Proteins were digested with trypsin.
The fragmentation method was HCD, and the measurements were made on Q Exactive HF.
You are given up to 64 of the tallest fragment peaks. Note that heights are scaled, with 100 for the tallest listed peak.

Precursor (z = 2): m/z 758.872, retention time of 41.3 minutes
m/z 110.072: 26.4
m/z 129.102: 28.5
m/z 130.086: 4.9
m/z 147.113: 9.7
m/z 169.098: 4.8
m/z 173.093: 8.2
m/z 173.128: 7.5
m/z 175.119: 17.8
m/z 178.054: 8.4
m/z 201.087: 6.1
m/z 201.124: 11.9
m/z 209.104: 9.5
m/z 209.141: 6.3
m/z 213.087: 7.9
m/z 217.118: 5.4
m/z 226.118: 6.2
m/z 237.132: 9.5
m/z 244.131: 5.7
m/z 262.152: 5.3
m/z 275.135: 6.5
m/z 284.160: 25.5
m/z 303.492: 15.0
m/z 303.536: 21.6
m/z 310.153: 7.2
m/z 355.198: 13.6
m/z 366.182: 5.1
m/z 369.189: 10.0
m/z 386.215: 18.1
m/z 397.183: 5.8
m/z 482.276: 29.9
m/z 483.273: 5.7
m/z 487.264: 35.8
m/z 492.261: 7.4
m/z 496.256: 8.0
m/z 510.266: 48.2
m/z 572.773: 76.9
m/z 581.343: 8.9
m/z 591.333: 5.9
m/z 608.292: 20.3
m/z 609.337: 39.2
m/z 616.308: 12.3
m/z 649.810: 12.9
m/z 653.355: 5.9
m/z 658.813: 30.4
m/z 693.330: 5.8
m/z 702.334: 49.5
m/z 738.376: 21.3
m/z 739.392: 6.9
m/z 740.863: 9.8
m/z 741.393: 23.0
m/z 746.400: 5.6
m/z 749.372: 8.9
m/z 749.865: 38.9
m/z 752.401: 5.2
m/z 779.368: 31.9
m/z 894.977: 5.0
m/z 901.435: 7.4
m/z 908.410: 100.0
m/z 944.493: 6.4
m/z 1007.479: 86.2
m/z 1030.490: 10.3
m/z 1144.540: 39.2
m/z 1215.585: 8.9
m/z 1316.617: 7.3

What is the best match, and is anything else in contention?
1. ISTAHVEYETPNR (high, 99%)

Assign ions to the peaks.
175.119 = y1 | 386.215 = y3 | 487.264 = y4 | 616.308 = y5 | 779.368 = y6 | 908.410 = y7 | 1007.479 = y8 | 1144.540 = y9 | 572.773 = y9^2+ | 1215.585 = y10 | 608.292 = y10^2+ | 1316.617 = y11 | 658.813 = y11^2+ | 702.334 = y12^2+ | 201.124 = b2 | 510.266 = b5 | 609.337 = b6 | 738.376 = b7 | 901.435 = b8 | 1030.490 = b9 | 369.189 = y3-NH3 | 649.810 = y11-H2O^2+ | 693.330 = y12-H2O^2+ | 284.160 = b3-H2O | 355.198 = b4-H2O | 492.261 = b5-H2O | 591.333 = b6-H2O | 173.128 = a2 | 482.276 = a5 | 581.343 = a6 | 749.865 = parent-H2O^2+ | 173.093 = internal TA | 209.104 = internal AH | 310.153 = internal TAH | 397.183 = internal STAH | 110.072 = imm H

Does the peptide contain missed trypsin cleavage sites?
Missed cleavages: none.

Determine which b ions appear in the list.
b2, b5, b6, b7, b8 and b9.

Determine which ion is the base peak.
The peak at m/z 908.410 comes from y7, that is, the last 7 residues (EYETPNR), charge 1+.